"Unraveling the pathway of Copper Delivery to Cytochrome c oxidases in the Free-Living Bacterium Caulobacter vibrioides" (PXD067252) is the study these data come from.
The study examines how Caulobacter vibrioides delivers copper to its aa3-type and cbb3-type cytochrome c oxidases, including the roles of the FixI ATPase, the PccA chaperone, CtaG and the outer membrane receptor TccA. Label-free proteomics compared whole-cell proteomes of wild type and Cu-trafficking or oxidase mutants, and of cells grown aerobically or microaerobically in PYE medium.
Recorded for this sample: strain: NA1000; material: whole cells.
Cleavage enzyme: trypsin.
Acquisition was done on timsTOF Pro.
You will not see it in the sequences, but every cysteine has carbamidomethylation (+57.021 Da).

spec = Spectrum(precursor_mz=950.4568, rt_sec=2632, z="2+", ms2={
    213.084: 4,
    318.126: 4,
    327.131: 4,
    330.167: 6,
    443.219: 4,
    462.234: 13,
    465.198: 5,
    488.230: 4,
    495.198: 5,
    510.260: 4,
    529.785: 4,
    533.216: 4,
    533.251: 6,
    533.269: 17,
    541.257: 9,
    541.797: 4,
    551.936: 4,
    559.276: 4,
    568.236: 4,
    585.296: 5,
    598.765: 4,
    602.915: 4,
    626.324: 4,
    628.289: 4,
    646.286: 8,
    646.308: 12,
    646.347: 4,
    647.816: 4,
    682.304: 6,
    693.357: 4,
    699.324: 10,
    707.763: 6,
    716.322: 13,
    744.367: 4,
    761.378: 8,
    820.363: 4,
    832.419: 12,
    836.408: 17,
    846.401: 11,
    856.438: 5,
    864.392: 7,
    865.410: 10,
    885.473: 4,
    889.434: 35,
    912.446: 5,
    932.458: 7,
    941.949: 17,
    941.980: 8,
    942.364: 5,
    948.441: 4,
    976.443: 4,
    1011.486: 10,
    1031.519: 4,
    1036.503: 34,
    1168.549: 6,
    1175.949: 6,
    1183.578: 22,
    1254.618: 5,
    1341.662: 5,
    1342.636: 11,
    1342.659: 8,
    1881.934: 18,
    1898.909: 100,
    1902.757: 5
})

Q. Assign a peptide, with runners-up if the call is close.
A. TQTDLSAFFGADLATADR
Chance of being right: 99%
Close rivals: none close

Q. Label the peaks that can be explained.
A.
889.434,y9
1036.503,y10
1183.578,y11
941.949,prec-NH3^2+
533.269,y5
462.234,y4
832.419,y8
646.308,b6
846.401,b8-H2O
699.324,b7-H2O
1011.486,b9
541.257,b5-H2O
1342.659,y13 isotope
761.378,y7
330.167,TDL internal
1341.662,y13
1254.618,y12
213.084,b2-NH3
646.347,y6
628.289,b6-H2O
559.276,b5
744.367,y7-NH3

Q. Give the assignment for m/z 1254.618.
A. The peak at m/z 1254.618 belongs to y12, i.e. the last 12 residues (AFFGADLATADR), charge 1+.